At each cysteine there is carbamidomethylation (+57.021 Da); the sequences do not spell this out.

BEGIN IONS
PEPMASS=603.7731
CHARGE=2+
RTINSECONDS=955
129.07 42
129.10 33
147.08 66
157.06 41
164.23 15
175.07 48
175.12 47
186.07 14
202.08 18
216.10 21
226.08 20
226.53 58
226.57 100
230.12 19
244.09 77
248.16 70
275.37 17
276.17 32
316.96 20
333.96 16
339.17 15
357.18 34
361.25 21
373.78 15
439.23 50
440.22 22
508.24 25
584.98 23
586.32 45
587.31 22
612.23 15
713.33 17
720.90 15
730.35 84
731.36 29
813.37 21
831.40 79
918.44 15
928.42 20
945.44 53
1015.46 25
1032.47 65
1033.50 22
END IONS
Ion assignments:
m/z 175.12: y1 +R
m/z 276.17: y2 +T
m/z 439.23: y3 +Y
m/z 730.35: y5 +QY
m/z 831.40: y6 +T
m/z 945.44: y7 +N
m/z 1032.47: y8 +S
m/z 175.07: b2 +SS
m/z 713.33: y5-NH3
m/z 928.42: y7-NH3
m/z 1015.46: y8-NH3
m/z 157.06: b2-H2O
m/z 244.09: b3-H2O
m/z 147.08: a2
m/z 202.08: internal SN
m/z 216.10: internal NT
First choice: SSSNTQYYTR
How sure: 99%
Mods: none | Error: +0.3 ppm | Share of listed intensity explained: 49% | Backbone bonds with an ion: 7 of 9 | Observed mass: 1205.532 Da | Order taken from the database: Q6-Y7

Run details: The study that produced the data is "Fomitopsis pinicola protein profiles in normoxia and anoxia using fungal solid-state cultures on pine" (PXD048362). Species: Fomitopsis pinicola. Digest: trypsin. The instrument was Orbitrap Exploris 480.